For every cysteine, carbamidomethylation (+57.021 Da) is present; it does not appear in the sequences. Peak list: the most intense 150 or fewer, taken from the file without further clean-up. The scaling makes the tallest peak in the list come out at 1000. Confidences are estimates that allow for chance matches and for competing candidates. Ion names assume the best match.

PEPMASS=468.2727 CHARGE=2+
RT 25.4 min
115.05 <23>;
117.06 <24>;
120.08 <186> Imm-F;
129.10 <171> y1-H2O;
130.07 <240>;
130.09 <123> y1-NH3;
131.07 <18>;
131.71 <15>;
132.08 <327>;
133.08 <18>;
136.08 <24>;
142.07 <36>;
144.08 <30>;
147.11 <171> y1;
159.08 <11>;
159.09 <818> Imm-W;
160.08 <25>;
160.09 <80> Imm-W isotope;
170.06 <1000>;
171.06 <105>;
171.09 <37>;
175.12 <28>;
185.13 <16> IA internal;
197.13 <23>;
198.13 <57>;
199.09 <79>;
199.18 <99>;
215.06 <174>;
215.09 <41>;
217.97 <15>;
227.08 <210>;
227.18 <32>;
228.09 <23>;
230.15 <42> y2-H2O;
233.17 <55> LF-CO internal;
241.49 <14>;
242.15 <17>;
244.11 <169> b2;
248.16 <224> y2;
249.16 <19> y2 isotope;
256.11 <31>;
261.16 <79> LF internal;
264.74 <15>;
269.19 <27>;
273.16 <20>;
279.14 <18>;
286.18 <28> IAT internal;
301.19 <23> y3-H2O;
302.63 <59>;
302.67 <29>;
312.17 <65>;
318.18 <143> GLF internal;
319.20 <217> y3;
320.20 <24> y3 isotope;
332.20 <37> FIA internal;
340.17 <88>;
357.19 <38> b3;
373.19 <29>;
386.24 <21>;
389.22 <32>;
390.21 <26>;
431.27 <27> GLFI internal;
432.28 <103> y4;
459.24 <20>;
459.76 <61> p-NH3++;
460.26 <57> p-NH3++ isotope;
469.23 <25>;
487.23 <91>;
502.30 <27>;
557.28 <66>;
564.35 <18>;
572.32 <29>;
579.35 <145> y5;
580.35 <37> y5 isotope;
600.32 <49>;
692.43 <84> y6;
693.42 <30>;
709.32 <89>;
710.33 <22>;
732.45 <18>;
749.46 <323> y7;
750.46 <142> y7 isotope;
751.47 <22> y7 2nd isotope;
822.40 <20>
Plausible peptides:
1. WGLFIATK (prob. 0.99)
Molecular formula: C47H70N10O10 | Precursor mass error: +3.4 ppm | Intensity explained: 50% | Bonds covered: 7 of 7 | Precursor neutral mass: 934.531 Da

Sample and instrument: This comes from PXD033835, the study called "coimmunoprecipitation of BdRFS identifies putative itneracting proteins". Sample species: Brachypodium distachyon. Recorded for this sample: material: leaf; health: healthy; extract: co-immunoprecipitation eluate, in-gel trypsin digest. The protease here was trypsin. Fragmentation: HCD; instrument: Q Exactive HF.